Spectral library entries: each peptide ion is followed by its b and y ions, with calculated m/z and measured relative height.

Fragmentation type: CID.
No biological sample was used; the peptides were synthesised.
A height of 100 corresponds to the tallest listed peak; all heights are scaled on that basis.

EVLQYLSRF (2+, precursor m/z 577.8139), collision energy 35
{166.086, 3} <y1>
{229.118, 7} <b2>
{322.187, 13} <y2>
{342.202, 4} <b3>
{343.187, 1} <y5²⁺>
{407.216, 5} <y6²⁺>
{409.219, 41} <y3>
{463.758, 16} <y7²⁺>
{470.261, 6} <b4>
{495.274, 100} <b8²⁺>
{513.293, 1} <y8²⁺>
{522.303, 33} <y4>
{633.324, 7} <b5>
{685.367, 51} <y5>
{746.408, 9} <b6>
{813.425, 18} <y6>
{833.440, 4} <b7>
{926.509, 14} <y7>
{989.541, 19} <b8>
{1025.578, 1} <y8>

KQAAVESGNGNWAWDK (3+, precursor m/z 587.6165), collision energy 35
{200.121, 4} <b4²⁺>
{249.655, 3} <b5²⁺>
{257.161, 12} <b2>
{260.132, 9} <y4²⁺>
{262.140, 58} <y2>
{314.177, 8} <b6²⁺>
{328.198, 55} <b3>
{353.171, 17} <y5²⁺>
{357.693, 17} <b7²⁺>
{386.203, 13} <b8²⁺>
{399.235, 19} <b4>
{410.193, 15} <y6²⁺>
{438.704, 18} <y7²⁺>
{443.225, 31} <b9²⁺>
{448.219, 78} <y3>
{471.736, 30} <b10²⁺>
{495.725, 35} <y8²⁺>
{498.303, 64} <b5>
{519.256, 100} <y4>
{524.236, 44} <y9²⁺>
{528.757, 70} <b11²⁺>
{567.752, 83} <y10²⁺>
{621.797, 64} <b12²⁺>
{627.346, 52} <b6>
{632.273, 45} <y11²⁺>
{657.315, 70} <b13²⁺>
{681.807, 18} <y12²⁺>
{705.336, 56} <y5>
{714.378, 23} <b7>
{717.326, 11} <y13²⁺>
{750.355, 100} <b14²⁺>
{752.844, 18} <y14²⁺>
{771.400, 18} <b8>
{807.868, 46} <b15²⁺>
{816.874, 20} <y15²⁺>
{819.378, 22} <y6>
{876.400, 47} <y7>
{885.442, 13} <b9>
{942.464, 2} <b10>
{990.443, 19} <y8>
{1047.464, 9} <y9>
{1056.507, 3} <b11>
{1134.496, 4} <y10>
{1313.623, 2} <b13>

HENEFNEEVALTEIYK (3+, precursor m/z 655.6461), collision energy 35
{212.134, 1} <y3²⁺>
{255.601, 1} <b4²⁺>
{267.109, 1} <b2>
{310.176, 15} <y2>
{327.179, 1} <y5²⁺>
{329.135, 1} <b5²⁺>
{381.152, 1} <b3>
{383.721, 1} <y6²⁺>
{386.156, 1} <b6²⁺>
{419.239, 2} <y7²⁺>
{423.260, 14} <y3>
{450.678, 13} <b7²⁺>
{468.774, 10} <y8²⁺>
{510.194, 4} <b4>
{515.199, 36} <b8²⁺>
{533.295, 3} <y9²⁺>
{552.303, 41} <y4>
{564.733, 100} <b9²⁺>
{597.816, 3} <y10²⁺>
{600.252, 94} <b10²⁺>
{657.263, 1} <b5>
{707.318, 65} <b12²⁺>
{728.372, 1} <y12²⁺>
{766.435, 54} <y6>
{771.306, 12} <b6>
{771.839, 12} <b13²⁺>
{792.893, 1} <y13²⁺>
{837.472, 77} <y7>
{849.915, 1} <y14²⁺>
{900.348, 8} <b7>
{914.436, 1} <y15²⁺>
{936.540, 18} <y8>
{1029.391, 32} <b8>
{1065.583, 5} <y9>
{1128.459, 4} <b9>
{1194.625, 1} <y10>
{1199.496, 7} <b10>
{1308.668, 1} <y11>
{1312.580, 1} <b11>

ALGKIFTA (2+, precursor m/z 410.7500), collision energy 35
{185.128, 32} <b2>
{191.103, 4} <y2>
{242.150, 1} <b3>
{242.168, 1} <b5²⁺>
{290.179, 1} <y5²⁺>
{318.689, 1} <y6²⁺>
{338.171, 1} <y3>
{366.226, 10} <b7²⁺>
{370.245, 1} <b4>
{375.231, 9} <y7²⁺>
{451.255, 2} <y4>
{483.329, 1} <b5>
{579.350, 1} <y5>
{630.397, 6} <b6>
{636.372, 100} <y6>
{731.445, 7} <b7>
{749.456, 1} <y7>

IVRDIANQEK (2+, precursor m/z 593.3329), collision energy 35
{213.160, 7} <b2>
{276.155, 16} <y2>
{295.151, 1} <y5²⁺>
{299.190, 1} <b5²⁺>
{334.708, 2} <b6²⁺>
{369.261, 31} <b3>
{391.730, 10} <b7²⁺>
{404.214, 7} <y3>
{409.206, 2} <y7²⁺>
{455.759, 23} <b8²⁺>
{484.288, 97} <b4>
{487.257, 13} <y8²⁺>
{518.257, 26} <y4>
{520.280, 23} <b9²⁺>
{536.791, 55} <y9²⁺>
{589.294, 1} <y5>
{597.372, 14} <b5>
{668.409, 76} <b6>
{702.378, 72} <y6>
{782.452, 72} <b7>
{817.405, 24} <y7>
{910.510, 77} <b8>
{973.506, 7} <y8>
{1039.553, 100} <b9>
{1072.575, 2} <y9>

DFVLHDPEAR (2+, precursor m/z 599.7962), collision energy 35
{175.119, 2} <y1>
{246.156, 28} <y2>
{263.103, 25} <b2>
{294.143, 1} <y5²⁺>
{362.171, 45} <b3>
{362.672, 45} <y6²⁺>
{364.174, 1} <b6²⁺>
{375.199, 1} <y3>
{419.214, 24} <y7²⁺>
{468.749, 20} <y8²⁺>
{472.251, 100} <y4>
{475.255, 6} <b4>
{477.222, 1} <b8²⁺>
{512.740, 1} <b9²⁺>
{542.283, 33} <y9²⁺>
{587.278, 29} <y5>
{612.314, 16} <b5>
{724.337, 66} <y6>
{727.341, 71} <b6>
{824.394, 1} <b7>
{837.421, 33} <y7>
{936.490, 5} <y8>
{953.436, 29} <b8>
{1024.473, 3} <b9>